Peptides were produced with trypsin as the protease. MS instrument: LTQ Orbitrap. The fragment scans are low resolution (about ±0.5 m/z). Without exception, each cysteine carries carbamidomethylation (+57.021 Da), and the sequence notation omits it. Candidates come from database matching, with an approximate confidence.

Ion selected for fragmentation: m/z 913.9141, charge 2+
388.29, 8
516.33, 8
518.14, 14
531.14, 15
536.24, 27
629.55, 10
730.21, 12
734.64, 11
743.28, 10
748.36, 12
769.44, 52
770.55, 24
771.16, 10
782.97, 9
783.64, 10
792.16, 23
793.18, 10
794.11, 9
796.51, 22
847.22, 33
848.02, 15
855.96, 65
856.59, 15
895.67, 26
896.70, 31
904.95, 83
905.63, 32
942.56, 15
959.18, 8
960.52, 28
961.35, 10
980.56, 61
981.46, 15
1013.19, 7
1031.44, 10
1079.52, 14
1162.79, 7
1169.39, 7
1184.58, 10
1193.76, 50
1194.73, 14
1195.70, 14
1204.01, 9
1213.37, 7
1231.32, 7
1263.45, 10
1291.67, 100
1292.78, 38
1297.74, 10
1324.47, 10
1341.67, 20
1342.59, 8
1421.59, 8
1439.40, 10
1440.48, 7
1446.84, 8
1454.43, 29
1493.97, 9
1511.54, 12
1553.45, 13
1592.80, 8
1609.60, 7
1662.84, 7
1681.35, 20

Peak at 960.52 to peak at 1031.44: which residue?
A gap of 70.92 fits alanine (A), residue mass 71.04.

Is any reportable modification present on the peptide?
Yes; oxidation on M3 and phosphorylation on S11.

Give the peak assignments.
y4 (388.29), y5 +Q (516.33), y6 +L (629.55), y7 +S(+79.97) (796.51), y9 +LA (980.56), y10 +V (1079.52), y12 +PD (1291.67), y15²⁺ +M(+15.99)GS (792.16), y16²⁺ +E (856.59), b5 (536.24), b7 +PD (748.36), b8 +V (847.22), b9 +L (960.52), b10 +A (1031.44), b13 +S(+79.97)LQ (1439.40), b15 +GL (1609.60), y8-H3PO4 (769.44), y12-H3PO4 (1193.76), b5-H2O (518.14), b7-H2O (730.21), b9-H2O (942.56), b12-H3PO4 (1213.37), b13-H3PO4 (1341.67), b13-H2O (1421.59), b15-NH3 (1592.80), b16-H2O (1662.84), prec-H2O²⁺ (904.95), y8-H3PO4 13C (770.55), b8 13C (848.02), b9 13C (961.35), y9 13C (981.46), y12 13C (1292.78), b13-H3PO4 13C (1342.59), b13 13C (1440.48)

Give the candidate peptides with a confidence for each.
DEM(+15.99)GSPDVLAS(+79.97)LQGLAK
Probability: 0.99